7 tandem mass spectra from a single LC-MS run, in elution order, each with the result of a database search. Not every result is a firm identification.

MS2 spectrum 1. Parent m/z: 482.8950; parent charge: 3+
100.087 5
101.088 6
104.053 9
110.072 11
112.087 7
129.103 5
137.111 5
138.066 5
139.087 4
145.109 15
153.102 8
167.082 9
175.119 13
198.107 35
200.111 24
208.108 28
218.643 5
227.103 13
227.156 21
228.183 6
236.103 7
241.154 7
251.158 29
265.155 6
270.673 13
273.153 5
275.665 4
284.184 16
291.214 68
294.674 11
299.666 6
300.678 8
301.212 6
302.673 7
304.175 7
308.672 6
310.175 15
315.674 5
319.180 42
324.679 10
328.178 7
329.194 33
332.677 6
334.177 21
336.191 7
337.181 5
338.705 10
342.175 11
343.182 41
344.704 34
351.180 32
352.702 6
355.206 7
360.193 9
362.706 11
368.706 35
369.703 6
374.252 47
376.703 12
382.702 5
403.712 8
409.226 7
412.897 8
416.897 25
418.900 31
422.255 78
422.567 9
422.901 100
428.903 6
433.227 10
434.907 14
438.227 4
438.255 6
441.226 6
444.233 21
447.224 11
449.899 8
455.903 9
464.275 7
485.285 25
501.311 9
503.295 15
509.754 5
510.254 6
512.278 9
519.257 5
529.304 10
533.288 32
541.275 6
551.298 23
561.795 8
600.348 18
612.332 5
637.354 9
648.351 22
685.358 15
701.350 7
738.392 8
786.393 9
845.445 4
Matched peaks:
m/z 291.214: y_1 +K[iTRAQ4plex]
m/z 422.255: y_2 +M
m/z 551.298: y_3 +E
m/z 648.351: y_4 +P
m/z 324.679: y_4++
m/z 301.212: b_1 +[iTRAQ4plex]-R
m/z 273.153: b_3++ +PM[Oxidation]
m/z 533.288: y_3-H2O
m/z 315.674: y_4-H2O++
m/z 701.350: b_5-H3PO4
m/z 351.180: b_5-H3PO4++
m/z 104.053: imm M
m/z 112.087: imm R-NH3
m/z 145.109: tag ion
Best candidate: [iTRAQ4plex]-RPM[Oxidation]SS[Phospho]PEMK[iTRAQ4plex] - 70% / [iTRAQ4plex]-RPM[Oxidation]S[Phospho]SPEMK[iTRAQ4plex] - 25%
These differ only in where the modification sits.
Organism: Mus musculus
Neutral mass: 1445.663 Da

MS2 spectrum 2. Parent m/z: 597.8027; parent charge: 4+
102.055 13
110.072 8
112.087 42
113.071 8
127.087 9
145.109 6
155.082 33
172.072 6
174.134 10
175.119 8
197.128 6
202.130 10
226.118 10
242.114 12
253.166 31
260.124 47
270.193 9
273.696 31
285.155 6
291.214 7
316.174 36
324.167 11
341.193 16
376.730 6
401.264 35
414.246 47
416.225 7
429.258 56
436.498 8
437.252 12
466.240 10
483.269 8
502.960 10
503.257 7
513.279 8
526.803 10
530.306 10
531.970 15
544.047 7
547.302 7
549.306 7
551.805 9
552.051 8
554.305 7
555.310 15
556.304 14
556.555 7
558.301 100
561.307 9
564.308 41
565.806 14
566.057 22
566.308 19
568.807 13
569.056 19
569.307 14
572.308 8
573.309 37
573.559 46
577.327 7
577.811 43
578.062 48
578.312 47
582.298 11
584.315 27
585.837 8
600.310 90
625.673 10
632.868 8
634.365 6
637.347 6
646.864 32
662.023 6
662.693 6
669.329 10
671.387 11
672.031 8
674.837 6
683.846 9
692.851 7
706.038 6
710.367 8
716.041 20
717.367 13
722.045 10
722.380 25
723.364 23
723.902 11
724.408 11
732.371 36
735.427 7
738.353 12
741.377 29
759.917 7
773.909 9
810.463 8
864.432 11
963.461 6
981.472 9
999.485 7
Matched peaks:
m/z 260.124: y_3 +PGS
m/z 416.225: y_4 +R
m/z 503.257: y_5 +S
m/z 600.310: y_6 +P
m/z 202.130: b_1 +[iTRAQ4plex]-G
m/z 316.174: b_2 +N
m/z 429.258: b_3 +L
m/z 558.301: b_4 +E
m/z 671.387: b_5 +L
m/z 414.246: b_6++ +R
m/z 526.803: b_9++ +PGA
m/z 577.327: b_10++ +T
m/z 437.252: b_11+++ +R
m/z 710.367: b_19+++
m/z 242.114: y_3-H2O
m/z 582.298: y_6-H2O
m/z 669.329: y_7-H3PO4
m/z 981.472: y_11-H3PO4
m/z 683.846: y_15-H3PO4++
m/z 732.371: y_16-H3PO4++
m/z 810.463: b_6-NH3
m/z 568.807: b_10-NH3++
m/z 646.864: b_11-NH3++
m/z 723.902: b_13-NH3++
m/z 174.134: a_1
m/z 401.264: a_3
m/z 530.306: a_4
m/z 573.309: prec-H3PO4++++
m/z 226.118: internal-PGA
m/z 341.193: internal-PSR
m/z 483.269: internal-PGATR
m/z 102.055: imm E
m/z 112.087: imm R-NH3
m/z 145.109: tag ion
m/z 569.307: b_10-NH3++ M+1
m/z 573.559: prec-H3PO4++++ M+1
m/z 724.408: b_13-NH3++ M+1
Best candidate: [iTRAQ4plex]-GNLELRPGATRPGASS[Phospho]PSRPGS - 80% / [iTRAQ4plex]-GNLELRPGATRPGAS[Phospho]SPSRPGS - 15%
These differ only in where the modification sits.
Organism: Mus musculus
Neutral mass: 2387.182 Da

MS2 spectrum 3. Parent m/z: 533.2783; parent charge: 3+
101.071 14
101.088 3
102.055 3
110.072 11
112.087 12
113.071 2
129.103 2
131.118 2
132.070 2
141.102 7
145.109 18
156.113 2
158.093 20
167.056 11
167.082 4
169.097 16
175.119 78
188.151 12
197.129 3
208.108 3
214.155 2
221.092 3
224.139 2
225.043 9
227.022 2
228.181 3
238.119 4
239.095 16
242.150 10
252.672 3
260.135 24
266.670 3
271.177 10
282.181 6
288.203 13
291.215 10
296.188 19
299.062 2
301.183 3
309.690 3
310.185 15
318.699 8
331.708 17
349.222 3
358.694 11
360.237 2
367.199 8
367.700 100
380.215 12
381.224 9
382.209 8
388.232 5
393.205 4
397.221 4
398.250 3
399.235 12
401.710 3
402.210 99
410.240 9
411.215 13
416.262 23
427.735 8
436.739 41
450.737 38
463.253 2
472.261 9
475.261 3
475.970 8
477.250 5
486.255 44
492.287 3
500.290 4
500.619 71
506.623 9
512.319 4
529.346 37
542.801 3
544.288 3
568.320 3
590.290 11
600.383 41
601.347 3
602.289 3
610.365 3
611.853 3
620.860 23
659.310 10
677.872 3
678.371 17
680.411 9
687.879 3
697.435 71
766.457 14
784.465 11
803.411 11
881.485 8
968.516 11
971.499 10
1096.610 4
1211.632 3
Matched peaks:
m/z 175.119: y_1 +R
m/z 288.203: y_2 +L
m/z 416.262: y_3 +Q
m/z 529.346: y_4 +I
m/z 600.383: y_5 +A
m/z 697.435: y_6 +P
m/z 349.222: y_6++
m/z 260.135: b_1 +[iTRAQ4plex]-D
m/z 266.670: b_2++ +K[iTRAQ4plex]
m/z 310.185: b_3++ +S
m/z 367.700: b_4++ +D
m/z 158.093: y_1-NH3
m/z 271.177: y_2-NH3
m/z 398.250: y_3-H2O
m/z 399.235: y_3-NH3
m/z 512.319: y_4-NH3
m/z 680.411: y_6-NH3
m/z 766.457: y_7-H3PO4
m/z 881.485: y_8-H3PO4
m/z 968.516: y_9-H3PO4
m/z 620.860: y_10-H3PO4++
m/z 301.183: b_3-H2O++
m/z 358.694: b_4-H2O++
m/z 803.411: b_5-H3PO4
m/z 402.210: b_5-H3PO4++
m/z 450.737: b_6-H3PO4++
m/z 971.499: b_7-H3PO4
m/z 486.255: b_7-H3PO4++
m/z 542.801: b_8-H3PO4++
m/z 500.619: prec-H3PO4+++
m/z 141.102: internal-PA-CO
m/z 169.097: internal-PA
m/z 214.155: internal-IQ-CO
m/z 242.150: internal-IQ
m/z 282.181: internal-PAI
m/z 360.237: internal-K[iTRAQ4plex]S
m/z 410.240: internal-PAIQ
m/z 475.261: internal-K[iTRAQ4plex]SD
m/z 101.071: imm Q
m/z 112.087: imm R-NH3
m/z 145.109: tag ion
Best candidate: [iTRAQ4plex]-DK[iTRAQ4plex]SDS[Phospho]PAIQLR - 95%
Modified residues: an iTRAQ 4-plex tag on the N-terminus, an iTRAQ 4-plex tag on K2 and phosphorylation on S5
Formula: C59[13C]6H113N18[15N]2O24P
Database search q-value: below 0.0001
Organism: Mus musculus
Neutral mass: 1596.813 Da

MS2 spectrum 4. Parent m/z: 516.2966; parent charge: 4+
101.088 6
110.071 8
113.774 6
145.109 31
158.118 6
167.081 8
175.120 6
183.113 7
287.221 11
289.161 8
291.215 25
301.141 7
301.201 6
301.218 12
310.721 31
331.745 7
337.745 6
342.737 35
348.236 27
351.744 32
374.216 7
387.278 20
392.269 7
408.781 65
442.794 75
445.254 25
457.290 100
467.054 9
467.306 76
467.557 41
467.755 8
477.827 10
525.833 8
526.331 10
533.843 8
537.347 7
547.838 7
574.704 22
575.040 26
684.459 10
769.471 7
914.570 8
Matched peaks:
m/z 291.215: y_1 +K[iTRAQ4plex]
m/z 348.236: y_2 +G
m/z 310.721: y_3++ +K[iTRAQ4plex]
m/z 408.781: y_5++ +PV
m/z 301.218: b_3++ +[iTRAQ4plex]-LK[iTRAQ4plex]A
m/z 351.744: y_4-NH3++
m/z 684.459: b_4-H3PO4
m/z 342.737: b_4-H3PO4++
m/z 392.269: b_5-H3PO4++
m/z 442.794: b_6-H3PO4++
m/z 145.109: tag ion
Best candidate: [iTRAQ4plex]-LK[iTRAQ4plex]AT[Phospho]VTPS[Phospho]PVK[iTRAQ4plex]GK[iTRAQ4plex] - 50% / [iTRAQ4plex]-LK[iTRAQ4plex]ATVT[Phospho]PS[Phospho]PVK[iTRAQ4plex]GK[iTRAQ4plex] - 40% / [iTRAQ4plex]-LK[iTRAQ4plex]AT[Phospho]VT[Phospho]PSPVK[iTRAQ4plex]GK[iTRAQ4plex] - 5%
These differ only in where the modification sits.
Organism: Mus musculus
Neutral mass: 2061.157 Da

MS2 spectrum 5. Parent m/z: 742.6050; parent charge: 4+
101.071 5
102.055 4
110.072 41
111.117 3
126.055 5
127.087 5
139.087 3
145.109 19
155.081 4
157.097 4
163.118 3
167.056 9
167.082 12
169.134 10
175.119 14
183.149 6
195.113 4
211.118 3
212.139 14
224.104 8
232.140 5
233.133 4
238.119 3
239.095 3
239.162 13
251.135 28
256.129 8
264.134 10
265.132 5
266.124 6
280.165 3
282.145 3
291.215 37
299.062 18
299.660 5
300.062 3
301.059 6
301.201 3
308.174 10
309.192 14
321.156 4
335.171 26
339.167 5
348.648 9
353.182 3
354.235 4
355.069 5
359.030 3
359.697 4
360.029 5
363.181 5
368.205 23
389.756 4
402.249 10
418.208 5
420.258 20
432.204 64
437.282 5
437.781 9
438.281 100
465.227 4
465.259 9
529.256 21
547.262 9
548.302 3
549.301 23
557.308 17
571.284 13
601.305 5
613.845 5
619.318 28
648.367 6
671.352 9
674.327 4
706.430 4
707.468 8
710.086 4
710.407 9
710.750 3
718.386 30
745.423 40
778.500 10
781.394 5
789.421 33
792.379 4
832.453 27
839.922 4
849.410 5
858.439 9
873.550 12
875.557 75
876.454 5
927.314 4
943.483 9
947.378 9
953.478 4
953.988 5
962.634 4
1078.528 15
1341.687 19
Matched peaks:
m/z 291.215: y_1 +K[iTRAQ4plex]
m/z 420.258: y_2 +E
m/z 549.301: y_3 +E
m/z 648.367: y_4 +V
m/z 745.423: y_5 +P
m/z 832.453: y_6 +S
m/z 1341.687: y_10
m/z 671.352: y_10++
m/z 953.478: y_16++
m/z 363.181: b_2 +[iTRAQ4plex]-M[Oxidation]A
m/z 402.249: y_2-H2O
m/z 943.483: y_7-NH3
m/z 781.394: y_12-H2O++
m/z 432.204: b_3-H3PO4
m/z 529.256: b_4-H3PO4
m/z 947.378: b_8-H2O
m/z 238.119: internal-PSA-H2O
m/z 256.129: internal-PSA
m/z 264.134: internal-PPS-H2O
m/z 282.145: internal-PPS
m/z 339.167: internal-PPSG
m/z 353.182: internal-PPSA
m/z 101.071: imm Q
m/z 102.055: imm E
m/z 110.072: imm H
m/z 145.109: tag ion
m/z 953.988: y_16++ M+1
Best candidate: [iTRAQ4plex]-M[Oxidation]AS[Phospho]PPPSGPPSAAHTPFHQSPVEEK[iTRAQ4plex] - 90%
Modified residues: an iTRAQ 4-plex tag on the N-terminus, oxidation on M1, phosphorylation on S3 and an iTRAQ 4-plex tag on K25
Formula: C122[13C]6H196N33[15N]2O42PS
Organism: Mus musculus
Neutral mass: 2966.391 Da

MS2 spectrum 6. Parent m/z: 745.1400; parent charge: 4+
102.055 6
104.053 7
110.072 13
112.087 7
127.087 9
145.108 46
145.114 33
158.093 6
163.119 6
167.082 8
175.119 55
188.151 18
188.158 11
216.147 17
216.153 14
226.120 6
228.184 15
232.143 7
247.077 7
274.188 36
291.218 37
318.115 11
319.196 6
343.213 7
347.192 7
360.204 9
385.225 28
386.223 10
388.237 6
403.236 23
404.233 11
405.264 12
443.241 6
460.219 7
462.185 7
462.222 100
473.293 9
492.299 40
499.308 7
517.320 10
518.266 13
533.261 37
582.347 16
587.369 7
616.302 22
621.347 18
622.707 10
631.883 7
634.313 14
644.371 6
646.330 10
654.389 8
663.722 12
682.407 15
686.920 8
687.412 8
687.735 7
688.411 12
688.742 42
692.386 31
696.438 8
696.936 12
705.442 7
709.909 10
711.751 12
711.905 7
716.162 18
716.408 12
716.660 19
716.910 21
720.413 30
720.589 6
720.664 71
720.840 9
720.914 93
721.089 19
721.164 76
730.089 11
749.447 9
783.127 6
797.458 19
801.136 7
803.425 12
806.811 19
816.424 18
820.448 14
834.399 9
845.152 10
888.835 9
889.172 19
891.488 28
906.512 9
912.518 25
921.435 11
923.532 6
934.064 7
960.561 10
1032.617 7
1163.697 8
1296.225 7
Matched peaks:
m/z 291.218: y_1 +K[iTRAQ4plex]
m/z 405.264: y_2 +N
m/z 492.299: y_3 +S
m/z 621.347: y_4 +E
m/z 692.386: y_5 +A
m/z 820.448: y_6 +Q
m/z 891.488: y_7 +A
m/z 1163.697: y_8 +K[iTRAQ4plex]
m/z 582.347: y_8++
m/z 631.883: y_9++ +V
m/z 682.407: y_10++ +T
m/z 797.458: y_12++ +TE
m/z 622.707: y_13+++ +K[iTRAQ4plex]
m/z 1032.617: y_15++ +PT
m/z 688.742: y_15+++
m/z 216.147: b_1 +[iTRAQ4plex]-A
m/z 347.192: b_2 +M
m/z 462.222: b_3 +D
m/z 533.261: b_4 +A
m/z 634.313: b_5 +T
m/z 274.188: y_1-NH3
m/z 388.237: y_2-NH3
m/z 803.425: y_6-NH3
m/z 616.302: b_5-H2O
m/z 816.424: b_7-H3PO4
m/z 188.151: a_1
m/z 319.196: a_2
m/z 720.664: prec-H3PO4++++
m/z 102.055: imm E
m/z 104.053: imm M
m/z 720.914: prec-H3PO4++++ M+1
m/z 721.164: prec-H3PO4++++ M+2
Best candidate: [iTRAQ4plex]-AMDATLS[Phospho]PTK[iTRAQ4plex]TETVK[iTRAQ4plex]AQAESNK[iTRAQ4plex] - 85%
Modified residues: an iTRAQ 4-plex tag on the N-terminus, phosphorylation on S7, an iTRAQ 4-plex tag on K10, an iTRAQ 4-plex tag on K15 and an iTRAQ 4-plex tag on K22
Formula: C112[13C]12H214N31[15N]4O44PS
Organism: Mus musculus
Neutral mass: 2976.531 Da

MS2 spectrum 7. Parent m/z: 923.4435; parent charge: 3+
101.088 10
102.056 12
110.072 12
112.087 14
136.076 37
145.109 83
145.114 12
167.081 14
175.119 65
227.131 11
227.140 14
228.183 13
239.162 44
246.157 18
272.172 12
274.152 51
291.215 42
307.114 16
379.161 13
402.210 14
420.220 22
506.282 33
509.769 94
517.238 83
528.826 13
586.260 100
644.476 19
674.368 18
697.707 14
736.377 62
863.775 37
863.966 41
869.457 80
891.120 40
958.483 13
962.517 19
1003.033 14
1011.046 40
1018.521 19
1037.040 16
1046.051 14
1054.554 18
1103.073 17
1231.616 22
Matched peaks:
m/z 175.119: y_1 +R
m/z 420.220: y_4 +TGS
m/z 1018.521: y_9
m/z 509.769: y_9++
m/z 736.377: y_14++
m/z 274.152: b_1 +[iTRAQ4plex]-E
m/z 402.210: b_2 +Q
m/z 517.238: b_3 +D
m/z 863.966: y_15-NH3++
m/z 586.260: b_4-H3PO4
m/z 246.157: a_1
m/z 102.056: imm E
m/z 112.087: imm R-NH3
m/z 145.109: tag ion
Best candidate: [iTRAQ4plex]-EQDS[Phospho]PPM[Oxidation]K[iTRAQ4plex]PGALDAIREETGSR - 90%
Modified residues: an iTRAQ 4-plex tag on the N-terminus, phosphorylation on S4, oxidation on M7 and an iTRAQ 4-plex tag on K8
Formula: C106[13C]6H187N32[15N]2O43PS
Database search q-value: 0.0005
Organism: Mus musculus
Neutral mass: 2767.309 Da

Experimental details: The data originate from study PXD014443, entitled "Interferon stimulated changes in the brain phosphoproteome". Organism(s): Mus musculus. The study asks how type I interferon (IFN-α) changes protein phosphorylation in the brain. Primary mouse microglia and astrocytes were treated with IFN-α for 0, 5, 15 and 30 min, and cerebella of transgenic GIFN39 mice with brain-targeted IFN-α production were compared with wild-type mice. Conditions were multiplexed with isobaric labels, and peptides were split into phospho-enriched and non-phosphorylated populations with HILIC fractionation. Sample details: material: primary astrocytes; extract: singly phosphorylated peptides; fraction: 2. Digest: trypsin. The peptides were measured on Q Exactive.